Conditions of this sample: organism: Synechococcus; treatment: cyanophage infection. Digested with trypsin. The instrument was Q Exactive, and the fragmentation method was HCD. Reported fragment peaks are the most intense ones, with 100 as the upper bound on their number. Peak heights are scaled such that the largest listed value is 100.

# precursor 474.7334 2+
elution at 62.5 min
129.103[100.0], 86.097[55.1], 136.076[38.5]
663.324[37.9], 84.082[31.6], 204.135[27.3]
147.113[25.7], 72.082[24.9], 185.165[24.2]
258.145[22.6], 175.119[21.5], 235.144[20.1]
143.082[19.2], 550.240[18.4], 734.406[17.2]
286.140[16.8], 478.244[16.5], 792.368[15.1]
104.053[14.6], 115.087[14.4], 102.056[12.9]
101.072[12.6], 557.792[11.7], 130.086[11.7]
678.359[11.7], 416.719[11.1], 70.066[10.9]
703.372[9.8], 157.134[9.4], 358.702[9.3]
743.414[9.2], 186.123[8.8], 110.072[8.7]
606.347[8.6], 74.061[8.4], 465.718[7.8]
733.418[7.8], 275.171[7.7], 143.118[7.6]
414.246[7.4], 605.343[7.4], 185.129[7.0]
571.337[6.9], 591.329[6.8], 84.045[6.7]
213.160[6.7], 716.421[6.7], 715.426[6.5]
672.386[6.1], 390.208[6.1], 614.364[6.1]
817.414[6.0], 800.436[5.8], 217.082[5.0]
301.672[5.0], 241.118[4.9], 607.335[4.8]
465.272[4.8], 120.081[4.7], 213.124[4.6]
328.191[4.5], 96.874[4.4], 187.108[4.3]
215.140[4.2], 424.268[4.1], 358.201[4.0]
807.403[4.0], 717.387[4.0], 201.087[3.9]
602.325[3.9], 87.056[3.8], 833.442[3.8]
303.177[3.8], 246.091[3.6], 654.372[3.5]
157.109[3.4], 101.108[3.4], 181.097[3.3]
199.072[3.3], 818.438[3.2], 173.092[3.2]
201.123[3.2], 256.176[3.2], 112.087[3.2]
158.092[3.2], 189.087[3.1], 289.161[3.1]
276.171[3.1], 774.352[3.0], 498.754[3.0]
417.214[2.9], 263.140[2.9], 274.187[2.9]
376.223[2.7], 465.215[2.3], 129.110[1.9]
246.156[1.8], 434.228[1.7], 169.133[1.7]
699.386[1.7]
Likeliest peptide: MNTENLAR 0.90
Formula: C37H65N13O14S
Precursor error: +2.9 ppm
Residues the ladder does not order: E4-L6
Fragment ions: 74.061 -> immonium T, 84.045 -> immonium E-H2O, 86.097 -> immonium L/I, 87.056 -> immonium N, 102.056 -> immonium E, 104.053 -> immonium M, 112.087 -> immonium R-NH3, 157.109 -> y1-H2O, 158.092 -> y1-NH3, 175.119 -> y1, 246.091 -> b2, 246.156 -> y2, 602.325 -> y5, 703.372 -> y6, 774.352 -> b7, 817.414 -> y7
Apparently also in the isolation window: RVPAFTAGK [z=2] - 147.113 -> y1, 204.135 -> y2, 256.176 -> b2, 275.171 -> y3, 424.268 -> b4, 571.337 -> b5, 672.386 -> b6